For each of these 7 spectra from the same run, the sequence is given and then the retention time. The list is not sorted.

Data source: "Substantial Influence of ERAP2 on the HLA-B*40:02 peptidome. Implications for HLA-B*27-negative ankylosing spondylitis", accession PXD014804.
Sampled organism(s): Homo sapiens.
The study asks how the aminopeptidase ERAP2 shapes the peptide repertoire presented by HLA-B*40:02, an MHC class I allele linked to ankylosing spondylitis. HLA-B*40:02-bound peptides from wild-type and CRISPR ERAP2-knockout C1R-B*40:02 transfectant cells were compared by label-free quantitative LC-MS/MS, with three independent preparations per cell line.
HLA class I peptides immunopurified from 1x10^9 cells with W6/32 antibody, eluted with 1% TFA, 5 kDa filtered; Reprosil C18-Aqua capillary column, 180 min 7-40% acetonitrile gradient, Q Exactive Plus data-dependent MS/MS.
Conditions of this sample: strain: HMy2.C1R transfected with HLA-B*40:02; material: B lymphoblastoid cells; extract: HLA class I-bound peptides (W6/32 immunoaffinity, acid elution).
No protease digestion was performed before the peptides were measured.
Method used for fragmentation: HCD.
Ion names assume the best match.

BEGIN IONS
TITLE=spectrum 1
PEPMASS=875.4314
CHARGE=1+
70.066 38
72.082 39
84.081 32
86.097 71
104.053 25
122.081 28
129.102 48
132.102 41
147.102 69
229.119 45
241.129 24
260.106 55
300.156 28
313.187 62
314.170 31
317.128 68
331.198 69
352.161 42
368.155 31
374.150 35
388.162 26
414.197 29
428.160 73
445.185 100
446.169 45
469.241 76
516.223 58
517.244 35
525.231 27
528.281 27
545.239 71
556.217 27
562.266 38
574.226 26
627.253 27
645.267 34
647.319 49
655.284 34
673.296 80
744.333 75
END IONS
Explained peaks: 132.102 = y1+; 331.198 = y3+; 647.319 = y7+; 229.119 = b2+; 300.156 = b3+; 414.197 = b5+; 545.239 = b6+; 673.296 = b7+; 744.333 = b8+; 313.187 = y3-H2O+; 655.284 = b7-H2O+; 517.244 = a6+; 317.128 = int. GMQ; 374.150 = int. GGMQ; 72.082 = imm. V; 86.097 = imm. L/I; 104.053 = imm. M
Peptide call: VEAGGMQAL (very high, 99%)
Eluted at 56.8 min

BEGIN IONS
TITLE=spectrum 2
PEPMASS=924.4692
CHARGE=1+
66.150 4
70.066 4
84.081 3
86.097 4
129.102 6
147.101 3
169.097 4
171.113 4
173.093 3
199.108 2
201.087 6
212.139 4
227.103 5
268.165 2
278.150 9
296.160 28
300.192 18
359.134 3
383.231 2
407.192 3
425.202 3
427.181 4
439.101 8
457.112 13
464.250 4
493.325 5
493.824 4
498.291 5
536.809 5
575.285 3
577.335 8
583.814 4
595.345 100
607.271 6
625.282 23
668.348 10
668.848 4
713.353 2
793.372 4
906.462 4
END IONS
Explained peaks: 300.192 = y3+; 498.291 = y5+; 595.345 = y6+; 201.087 = b2+; 427.181 = b4+; 625.282 = b6+; 793.372 = b8+; 383.231 = y4-H2O+; 577.335 = y6-H2O+; 607.271 = b6-H2O+; 173.093 = a2+; 906.462 = precursor-H2O+; 169.097 = int. PA; 171.113 = int. PT-CO; 199.108 = int. PT; 227.103 = int. EP; 278.150 = int. PPT-H2O; 296.160 = int. PPT; 425.202 = int. EPPT; 464.250 = int. PPTPA; 70.066 = imm. P; 86.097 = imm. L/I
Peptide call: AEEPPTPAL (very high, 99%)
Eluted at 59.1 min

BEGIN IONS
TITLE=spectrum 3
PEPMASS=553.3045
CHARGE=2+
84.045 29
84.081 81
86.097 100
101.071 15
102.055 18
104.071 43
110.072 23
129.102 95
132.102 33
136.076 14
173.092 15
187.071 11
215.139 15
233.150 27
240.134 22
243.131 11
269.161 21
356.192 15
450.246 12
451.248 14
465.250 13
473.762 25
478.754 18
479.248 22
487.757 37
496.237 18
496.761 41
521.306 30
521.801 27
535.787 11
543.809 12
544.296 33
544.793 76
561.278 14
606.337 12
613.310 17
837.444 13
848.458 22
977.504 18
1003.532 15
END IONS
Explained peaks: 132.102 = y1+; 269.161 = y2+; 356.192 = y3+; 606.337 = y5+; 848.458 = y7+; 977.504 = y8+; 837.444 = b7+; 487.757 = b8++; 240.134 = b2-H2O+; 478.754 = b8-H2O++; 479.248 = b8-NH3++; 544.296 = precursor-H2O++; 544.793 = precursor-NH3++; 84.045 = imm. E-H2O; 84.081 = imm. K-NH3; 86.097 = imm. L/I; 102.055 = imm. E; 110.072 = imm. H
Peptide call: KELEHLSHI (very high, 99%)
Eluted at 35.4 min

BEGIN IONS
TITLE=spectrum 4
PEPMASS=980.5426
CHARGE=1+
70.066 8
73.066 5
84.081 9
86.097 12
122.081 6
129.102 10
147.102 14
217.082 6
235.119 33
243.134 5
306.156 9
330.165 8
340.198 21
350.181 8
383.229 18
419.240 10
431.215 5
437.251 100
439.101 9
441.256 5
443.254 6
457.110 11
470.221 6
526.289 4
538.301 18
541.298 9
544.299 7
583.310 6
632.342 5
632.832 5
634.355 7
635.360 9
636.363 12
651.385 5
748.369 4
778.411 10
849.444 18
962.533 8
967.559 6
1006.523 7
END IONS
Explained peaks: 340.198 = y3+; 437.251 = y4+; 538.301 = y5+; 651.385 = y6+; 217.082 = b2+; 330.165 = b3+; 443.254 = b4+; 544.299 = b5+; 778.411 = b7+; 849.444 = b8+; 419.240 = y4-H2O+; 526.289 = b5-H2O+; 962.533 = precursor-H2O+; 235.119 = int. PH; 243.134 = int. EL; 306.156 = int. PHA; 70.066 = imm. P; 86.097 = imm. L/I
Peptide call: SELITPHAI (very high, 99%)
Eluted at 61.3 min

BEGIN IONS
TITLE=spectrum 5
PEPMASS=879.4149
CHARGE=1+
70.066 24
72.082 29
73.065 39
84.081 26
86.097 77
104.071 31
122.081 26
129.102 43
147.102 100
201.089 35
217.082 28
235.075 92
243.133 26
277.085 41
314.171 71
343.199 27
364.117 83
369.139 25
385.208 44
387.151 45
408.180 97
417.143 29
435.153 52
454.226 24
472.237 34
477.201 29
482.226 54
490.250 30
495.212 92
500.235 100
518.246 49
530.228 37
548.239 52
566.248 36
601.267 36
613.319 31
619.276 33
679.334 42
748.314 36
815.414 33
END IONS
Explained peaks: 408.180 = y3+; 495.212 = y4+; 566.248 = y5+; 679.334 = y6+; 201.089 = b2+; 314.171 = b3+; 385.208 = b4+; 472.237 = b5+; 619.276 = b6+; 748.314 = b7+; 243.133 = y2-H2O+; 477.201 = y4-H2O+; 548.239 = y5-H2O+; 454.226 = b5-H2O+; 601.267 = b6-H2O+; 815.414 = precursor-CH4SO+; 235.075 = int. SM[Oxidation]; 277.085 = int. M[Oxidation]E; 364.117 = int. SM[Oxidation]E; 435.153 = int. ASM[Oxidation]E; 86.097 = imm. L/I
Peptide call: AELASM[Oxidation]EL (very high, 99%)
Eluted at 54.6 min

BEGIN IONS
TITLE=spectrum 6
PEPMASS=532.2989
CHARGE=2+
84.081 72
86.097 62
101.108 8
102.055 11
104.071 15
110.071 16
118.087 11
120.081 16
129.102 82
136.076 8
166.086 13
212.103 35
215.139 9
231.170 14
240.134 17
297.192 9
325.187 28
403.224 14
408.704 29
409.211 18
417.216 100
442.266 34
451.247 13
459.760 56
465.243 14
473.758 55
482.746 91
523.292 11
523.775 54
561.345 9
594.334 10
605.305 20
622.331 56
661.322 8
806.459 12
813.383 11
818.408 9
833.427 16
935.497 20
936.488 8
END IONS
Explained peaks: 118.087 = y1+; 231.170 = y2+; 442.266 = y4+; 806.459 = y7+; 935.497 = y8+; 622.331 = b5+; 833.427 = b7+; 417.216 = b7++; 473.758 = b8++; 240.134 = b2-H2O+; 605.305 = b5-NH3+; 408.704 = b7-NH3++; 465.243 = b8-NH3++; 101.108 = a1+; 594.334 = a5+; 523.292 = precursor-H2O++; 212.103 = int. PN; 325.187 = int. PNI; 84.081 = imm. K-NH3; 86.097 = imm. L/I; 102.055 = imm. E; 110.071 = imm. H
Peptide call: KELNHPNIV (very high, 99%)
Eluted at 37.0 min

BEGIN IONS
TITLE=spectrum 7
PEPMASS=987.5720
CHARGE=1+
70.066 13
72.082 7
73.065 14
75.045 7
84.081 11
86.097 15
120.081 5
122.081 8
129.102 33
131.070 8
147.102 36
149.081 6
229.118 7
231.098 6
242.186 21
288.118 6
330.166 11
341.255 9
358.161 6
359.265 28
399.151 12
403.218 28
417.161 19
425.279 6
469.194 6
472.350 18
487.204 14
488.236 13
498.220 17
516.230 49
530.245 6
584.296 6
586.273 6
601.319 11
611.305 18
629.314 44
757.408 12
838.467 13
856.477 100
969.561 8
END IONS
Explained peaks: 359.265 = y3+; 472.350 = y4+; 288.118 = b3+; 417.161 = b4+; 516.230 = b5+; 629.314 = b6+; 757.408 = b7+; 856.477 = b8+; 341.255 = y3-H2O+; 399.151 = b4-H2O+; 498.220 = b5-H2O+; 611.305 = b6-H2O+; 838.467 = b8-H2O+; 488.236 = a5+; 601.319 = a6+; 969.561 = precursor-H2O+; 229.118 = int. EV; 231.098 = int. ET; 242.186 = int. LK; 330.166 = int. TEV; 72.082 = imm. V; 84.081 = imm. K-NH3; 86.097 = imm. L/I
Peptide call: GETEVLKVI (very high, 98%)
Eluted at 69.4 min